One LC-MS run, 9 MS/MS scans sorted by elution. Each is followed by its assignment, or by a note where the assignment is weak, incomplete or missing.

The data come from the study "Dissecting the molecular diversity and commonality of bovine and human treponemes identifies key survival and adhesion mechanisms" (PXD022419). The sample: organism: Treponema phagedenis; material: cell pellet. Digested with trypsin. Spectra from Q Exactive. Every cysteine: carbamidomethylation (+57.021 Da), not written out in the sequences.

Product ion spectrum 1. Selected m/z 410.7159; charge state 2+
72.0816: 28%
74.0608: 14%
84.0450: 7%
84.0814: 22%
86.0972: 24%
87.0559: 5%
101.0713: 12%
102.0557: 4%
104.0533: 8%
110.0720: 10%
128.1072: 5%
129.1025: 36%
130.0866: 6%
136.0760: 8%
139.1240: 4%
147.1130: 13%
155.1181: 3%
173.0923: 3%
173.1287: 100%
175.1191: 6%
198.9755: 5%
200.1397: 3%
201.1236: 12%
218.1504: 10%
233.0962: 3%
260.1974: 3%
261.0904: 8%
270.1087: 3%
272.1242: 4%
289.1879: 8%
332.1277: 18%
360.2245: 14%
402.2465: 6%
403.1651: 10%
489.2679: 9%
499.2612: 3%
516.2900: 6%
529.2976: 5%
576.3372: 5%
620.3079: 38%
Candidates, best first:
1. TVMEAAAK 0.99
Monoisotopic mass: 819.4160 Da
Error: +1.5 ppm
Matched intensity: 76%
Bond coverage: 6 of 7
Stretches of unproven order: T1-V2
Assigned peaks:
  72.0816 Imm-V
  74.0608 a1
  84.0450 Imm-E-H2O
  84.0814 Imm-K-NH3
  102.0557 Imm-E
  104.0533 Imm-M
  129.1025 y1-H2O
  130.0866 y1-NH3
  147.1130 y1
  173.1287 a2
  200.1397 y2-H2O
  201.1236 b2
  218.1504 y2
  233.0962 internal ME-CO
  261.0904 internal ME
  272.1242 internal EAA
  289.1879 y3
  332.1277 internal MEA
  360.2245 y4
  403.1651 internal MEAA
  489.2679 y5
  620.3079 y6

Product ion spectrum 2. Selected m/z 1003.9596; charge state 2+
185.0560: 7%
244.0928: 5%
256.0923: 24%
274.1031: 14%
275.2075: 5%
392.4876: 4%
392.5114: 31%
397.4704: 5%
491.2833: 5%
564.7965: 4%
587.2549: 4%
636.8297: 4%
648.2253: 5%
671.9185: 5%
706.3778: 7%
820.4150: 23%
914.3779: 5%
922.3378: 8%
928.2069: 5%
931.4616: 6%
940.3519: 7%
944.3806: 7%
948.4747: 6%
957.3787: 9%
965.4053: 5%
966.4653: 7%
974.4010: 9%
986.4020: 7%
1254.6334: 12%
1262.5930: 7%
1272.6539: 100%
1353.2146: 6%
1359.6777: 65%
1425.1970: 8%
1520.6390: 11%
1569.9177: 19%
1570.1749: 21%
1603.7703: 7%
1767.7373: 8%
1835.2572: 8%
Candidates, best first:
1. DSAMNESPNIQNTNTDKK 0.90
Monoisotopic mass: 2005.9011 Da
Error: +1.8 ppm
Matched intensity: 56%
Bond coverage: 8 of 17
Stretches of unproven order: D1-A3, M4-E6, P8-I10, T13-N14, T15-D16
Assigned peaks:
  185.0560 b2-H2O
  244.0928 internal NE
  256.0923 b3-H2O
  274.1031 b3
  275.2075 y2
  491.2833 y4
  636.8297 y11²⁺
  648.2253 b6
  706.3778 y6
  820.4150 y7
  948.4747 y8
  1254.6334 y11-H2O
  1272.6539 y11
  1359.6777 y12

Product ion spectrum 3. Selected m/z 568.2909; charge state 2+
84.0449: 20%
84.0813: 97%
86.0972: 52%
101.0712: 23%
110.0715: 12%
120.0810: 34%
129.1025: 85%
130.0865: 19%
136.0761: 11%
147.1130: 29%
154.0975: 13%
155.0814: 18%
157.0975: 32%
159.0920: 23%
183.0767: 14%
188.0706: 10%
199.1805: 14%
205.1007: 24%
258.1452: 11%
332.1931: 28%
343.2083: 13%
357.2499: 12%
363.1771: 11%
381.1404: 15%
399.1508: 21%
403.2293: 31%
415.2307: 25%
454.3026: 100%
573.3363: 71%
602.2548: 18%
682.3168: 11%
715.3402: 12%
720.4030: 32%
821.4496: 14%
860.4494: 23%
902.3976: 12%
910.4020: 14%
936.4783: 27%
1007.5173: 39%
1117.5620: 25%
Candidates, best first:
1. QADTFGLAGQK 0.99
Monoisotopic mass: 1134.5669 Da
Error: +0.3 ppm
Matched intensity: 62%
Bond coverage: 8 of 10
Stretches of unproven order: G6-L7, G9-Q10
Assigned peaks:
  84.0449 Imm-Q-NH3
  84.0813 Imm-K-NH3
  86.0972 Imm-L/I
  101.0712 a1
  120.0810 Imm-F
  129.1025 y1-H2O
  130.0865 y1-NH3
  147.1130 y1
  183.0767 b2-NH3
  258.1452 y2-NH3
  332.1931 y3
  399.1508 b4-NH3
  403.2293 y4
  573.3363 y6
  602.2548 b6-H2O
  715.3402 b7-H2O
  720.4030 y7
  821.4496 y8
  936.4783 y9
  1007.5173 y10
Likely interfering peptide: KFDYQPPLK/2 at m/z 568.31, with y3 357.2499, y4 454.3026, b5 682.3168, y7 860.4494

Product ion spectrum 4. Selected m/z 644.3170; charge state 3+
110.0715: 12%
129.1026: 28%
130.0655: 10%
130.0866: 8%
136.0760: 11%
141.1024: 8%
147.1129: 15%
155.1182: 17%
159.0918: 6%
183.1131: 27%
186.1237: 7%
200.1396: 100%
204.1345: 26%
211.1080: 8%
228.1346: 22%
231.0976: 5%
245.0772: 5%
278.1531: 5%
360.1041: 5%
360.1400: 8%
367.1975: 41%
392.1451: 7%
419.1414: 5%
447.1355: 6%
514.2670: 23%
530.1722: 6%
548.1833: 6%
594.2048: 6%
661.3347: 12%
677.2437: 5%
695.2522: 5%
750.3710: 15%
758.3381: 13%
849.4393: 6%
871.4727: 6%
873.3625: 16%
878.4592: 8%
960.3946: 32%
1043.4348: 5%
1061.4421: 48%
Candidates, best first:
1. QNATHKDWTVTEELMK 0.90
Monoisotopic mass: 1929.9255 Da
Error: +1.9 ppm
Matched intensity: 16%
Bond coverage: 4 of 15
Stretches of unproven order: Q1-T9, T11-L14
Assigned peaks:
  110.0715 Imm-H
  129.1026 y1-H2O
  130.0866 y1-NH3
  147.1129 y1
  159.0918 Imm-W
  278.1531 y2
  750.3710 y6
  849.4393 y7
Likely interfering peptide: NLTSDDEFYGK/2 at m/z 644.79, with y2 204.1345, b2 228.1346, y3 367.1975, y4 514.2670, y6 758.3381, y7 873.3625, y8 960.3946, y9 1061.4421

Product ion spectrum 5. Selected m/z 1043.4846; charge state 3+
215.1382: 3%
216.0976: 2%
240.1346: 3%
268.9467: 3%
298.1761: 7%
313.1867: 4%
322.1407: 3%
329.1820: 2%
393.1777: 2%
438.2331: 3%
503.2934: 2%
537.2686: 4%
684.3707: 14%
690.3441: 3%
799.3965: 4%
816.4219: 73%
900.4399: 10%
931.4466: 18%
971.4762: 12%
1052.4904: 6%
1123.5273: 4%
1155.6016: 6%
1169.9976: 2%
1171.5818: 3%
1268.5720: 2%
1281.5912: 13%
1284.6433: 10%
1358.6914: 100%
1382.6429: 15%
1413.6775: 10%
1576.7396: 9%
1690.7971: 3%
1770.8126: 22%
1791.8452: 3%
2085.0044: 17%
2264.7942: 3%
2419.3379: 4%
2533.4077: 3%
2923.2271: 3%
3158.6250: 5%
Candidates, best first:
1. TTITGYANGNTENTNYEEIAATDHAETVK 0.90
Monoisotopic mass: 3127.4218 Da
Error: +3.3 ppm
Matched intensity: 23%
Bond coverage: 10 of 28
Stretches of unproven order: T1-N13, I19-A20, H24-K29
Assigned peaks:
  298.1761 b3-H2O
  322.1407 internal TGY
  393.1777 internal TGYA
  684.3707 y6
  690.3441 b7-H2O
  799.3965 y7
  900.4399 y8
  971.4762 y9
  1155.6016 y11
  1284.6433 y12
  1413.6775 y13
  1576.7396 y14
  1690.7971 y15
  1791.8452 y16

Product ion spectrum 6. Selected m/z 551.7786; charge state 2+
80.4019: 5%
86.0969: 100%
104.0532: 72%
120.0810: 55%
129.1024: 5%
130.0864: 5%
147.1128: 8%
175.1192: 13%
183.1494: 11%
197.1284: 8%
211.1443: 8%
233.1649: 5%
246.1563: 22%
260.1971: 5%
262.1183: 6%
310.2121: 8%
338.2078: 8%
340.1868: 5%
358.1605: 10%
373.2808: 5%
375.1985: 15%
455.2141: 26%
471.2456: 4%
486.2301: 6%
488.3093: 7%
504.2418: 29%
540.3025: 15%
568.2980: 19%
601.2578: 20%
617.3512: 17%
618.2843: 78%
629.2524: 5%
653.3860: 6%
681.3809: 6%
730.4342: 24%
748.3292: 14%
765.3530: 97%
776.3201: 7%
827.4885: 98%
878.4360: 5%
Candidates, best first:
1. [Gln->pyro-Glu]-QLIFNEEAR 0.50
2. [Gln->pyro-Glu]-QLLFNEEAR 0.50
Mass alone cannot separate the I and L versions.
Assigned peaks for the leading candidate:
  86.0969 Imm-L/I
  120.0810 Imm-F
  175.1192 y1
  197.1284 a2
  246.1563 y2
  262.1183 internal FN
  310.2121 a3
  338.2078 b3
  375.1985 y3
  486.2301 y4-H2O
  504.2418 y4
  601.2578 y5-NH3
  618.2843 y5
  748.3292 y6-NH3
  765.3530 y6
  878.4360 y7
Likely interfering peptide: SGMPLEDLLK/2 at m/z 551.80, with y1 147.1128, y2 260.1971, y3 373.2808, y4 488.3093, y5 617.3512, y6 730.4342, y7 827.4885

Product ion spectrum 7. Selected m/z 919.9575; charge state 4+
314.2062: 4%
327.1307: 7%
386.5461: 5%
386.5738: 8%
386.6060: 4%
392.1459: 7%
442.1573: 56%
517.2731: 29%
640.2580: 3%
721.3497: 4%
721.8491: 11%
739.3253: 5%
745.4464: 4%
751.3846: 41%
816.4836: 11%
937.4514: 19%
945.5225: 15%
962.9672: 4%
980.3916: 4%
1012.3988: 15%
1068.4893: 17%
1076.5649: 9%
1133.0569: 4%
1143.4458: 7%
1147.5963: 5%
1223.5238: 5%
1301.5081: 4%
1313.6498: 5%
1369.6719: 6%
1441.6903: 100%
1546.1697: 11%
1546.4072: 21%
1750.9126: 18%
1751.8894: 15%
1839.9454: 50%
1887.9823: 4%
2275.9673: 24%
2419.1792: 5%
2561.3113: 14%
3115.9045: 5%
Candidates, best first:
1. SLIPDNDPTVLFTTAGM[Oxidation]HPLVPYLMGEPHPSGTR 0.90
Monoisotopic mass: 3675.8065 Da
Error: -1.5 ppm
Matched intensity: 54%
Bond coverage: 7 of 33
Stretches of unproven order: S1-I3, P4-H18, P19-V21, P22-L24, G26-E27, P28-H29, P30-R34
Assigned peaks:
  314.2062 b3
  327.1307 internal PDN
  442.1573 internal PDND
  517.2731 y5
  640.2580 internal PDNDPT
  721.3497 y13²⁺
  751.3846 y7
  937.4514 y9
  1068.4893 y10
  1147.5963 b11-H2O
  1441.6903 y13
  1750.9126 y16
  2561.3113 y24-CH4SO

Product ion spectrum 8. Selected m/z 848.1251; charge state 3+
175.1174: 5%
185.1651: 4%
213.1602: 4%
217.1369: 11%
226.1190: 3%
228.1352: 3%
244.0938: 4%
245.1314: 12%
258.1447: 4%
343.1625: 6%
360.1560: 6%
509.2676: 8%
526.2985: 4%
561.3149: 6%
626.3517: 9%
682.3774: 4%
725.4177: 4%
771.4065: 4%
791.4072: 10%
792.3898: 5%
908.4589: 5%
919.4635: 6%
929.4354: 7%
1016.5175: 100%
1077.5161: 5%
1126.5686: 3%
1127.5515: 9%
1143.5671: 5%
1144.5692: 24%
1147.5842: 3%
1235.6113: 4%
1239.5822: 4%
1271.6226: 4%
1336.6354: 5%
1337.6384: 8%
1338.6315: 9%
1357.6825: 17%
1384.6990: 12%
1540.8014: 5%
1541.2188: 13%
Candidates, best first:
1. GIQNLLYSIGVIQTLHTATDEQK 0.90
Monoisotopic mass: 2541.3439 Da
Error: +3.8 ppm
Matched intensity: 13%
Bond coverage: 6 of 22
Stretches of unproven order: G1-L5, L6-I9, G10-V11, T14-L15, H16-K23
Assigned peaks:
  258.1447 y2-NH3
  509.2676 b5-NH3
  526.2985 b5
  929.4354 y8
  1143.5671 y10
  1271.6226 y11
  1384.6990 y12
  1540.8014 y14

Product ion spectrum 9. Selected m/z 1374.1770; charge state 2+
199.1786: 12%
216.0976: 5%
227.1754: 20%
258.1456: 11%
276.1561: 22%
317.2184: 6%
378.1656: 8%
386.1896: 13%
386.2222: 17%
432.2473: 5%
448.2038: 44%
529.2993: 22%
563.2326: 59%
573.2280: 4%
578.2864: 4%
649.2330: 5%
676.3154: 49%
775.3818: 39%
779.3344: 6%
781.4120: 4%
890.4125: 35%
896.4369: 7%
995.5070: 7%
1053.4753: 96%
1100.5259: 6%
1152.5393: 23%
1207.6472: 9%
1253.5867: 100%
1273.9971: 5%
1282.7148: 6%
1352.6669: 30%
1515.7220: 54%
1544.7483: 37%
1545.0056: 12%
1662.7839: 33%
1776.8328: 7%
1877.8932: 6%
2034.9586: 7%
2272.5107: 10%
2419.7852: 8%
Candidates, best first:
1. LLVGSQNGTTNFYVTVYDVLDGDEK 0.99
Monoisotopic mass: 2746.3338 Da
Error: +2.1 ppm
Matched intensity: 77%
Bond coverage: 15 of 24
Stretches of unproven order: V3-T9, G22-D23, E24-K25
Assigned peaks:
  199.1786 a2
  216.0976 internal SQ
  227.1754 b2
  258.1456 y2-H2O
  276.1561 y2
  378.1656 internal VYD
  448.2038 y4
  563.2326 y5
  676.3154 y6
  775.3818 y7
  890.4125 y8
  1053.4753 y9
  1152.5393 y10
  1253.5867 y11
  1352.6669 y12
  1515.7220 y13
  1662.7839 y14
  1776.8328 y15
  1877.8932 y16